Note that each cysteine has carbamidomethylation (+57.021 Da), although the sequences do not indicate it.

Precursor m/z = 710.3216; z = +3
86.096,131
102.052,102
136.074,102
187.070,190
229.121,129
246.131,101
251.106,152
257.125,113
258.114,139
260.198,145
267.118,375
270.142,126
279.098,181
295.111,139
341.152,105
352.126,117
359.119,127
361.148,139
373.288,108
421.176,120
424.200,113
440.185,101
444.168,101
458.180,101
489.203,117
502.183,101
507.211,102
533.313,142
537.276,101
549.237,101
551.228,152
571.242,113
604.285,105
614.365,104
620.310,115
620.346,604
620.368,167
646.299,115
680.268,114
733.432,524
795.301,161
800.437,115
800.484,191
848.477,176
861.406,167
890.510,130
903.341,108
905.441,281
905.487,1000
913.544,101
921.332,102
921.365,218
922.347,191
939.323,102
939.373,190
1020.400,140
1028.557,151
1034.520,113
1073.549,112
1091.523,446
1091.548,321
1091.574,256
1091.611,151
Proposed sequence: MYGAQEDGSVGEGDLSCILK (prob. 99%)
Modified residues: only the fixed ones
Formula: C88H141N23O34S2
Share of listed intensity explained: 48%
Backbone bonds with an ion: 13 of 19
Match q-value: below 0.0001
Protein: Lysophosphatidylcholine acyltransferase 1 (LPCAT1, Q8NF37)
Protein positions: 427-446
Organism: Homo sapiens
Neutral mass: 2127.943 Da
Peak labels:
86.096,131 immonium L/I
102.052,102 unknown
136.074,102 immonium Y
187.070,190 internal GE
229.121,129 internal DL
246.131,101 unknown
251.106,152 unknown
257.125,113 internal GAQ
258.114,139 unknown
260.198,145 y(2)
267.118,375 a(2)
270.142,126 unknown
279.098,181 unknown
295.111,139 b(2)
341.152,105 unknown
352.126,117 b(3)
359.119,127 internal GEGD
361.148,139 unknown
373.288,108 y(3)
421.176,120 unknown
424.200,113 unknown
440.185,101 unknown
444.168,101 unknown
458.180,101 unknown
489.203,117 unknown
502.183,101 unknown
507.211,102 unknown
533.313,142 y(4)
537.276,101 y(10)-H2O^2
549.237,101 unknown
551.228,152 b(5)
571.242,113 unknown
604.285,105 unknown
614.365,104 unknown
620.310,115 unknown
620.346,604 y(5)
620.368,167 unknown
646.299,115 unknown
680.268,114 b(6)
733.432,524 y(6)
795.301,161 b(7)
800.437,115 unknown
800.484,191 unknown
848.477,176 unknown
861.406,167 unknown
890.510,130 unknown
903.341,108 unknown
905.441,281 unknown
905.487,1000 y(8)
913.544,101 unknown
921.332,102 b(9)-H2O
921.365,218 unknown
922.347,191 unknown
939.323,102 unknown
939.373,190 unknown
1020.400,140 b(10)-H2O
1028.557,151 unknown
1034.520,113 y(9)
1073.549,112 y(10)-H2O
1091.523,446 unknown
1091.548,321 y(10)
1091.574,256 unknown
1091.611,151 unknown

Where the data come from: Taxon: Homo sapiens. Sample details: material: induced pluripotent stem cells; strain: 32R1-P32. Digestion of the proteins employed trypsin. Acquisition was done on TripleTOF 5600.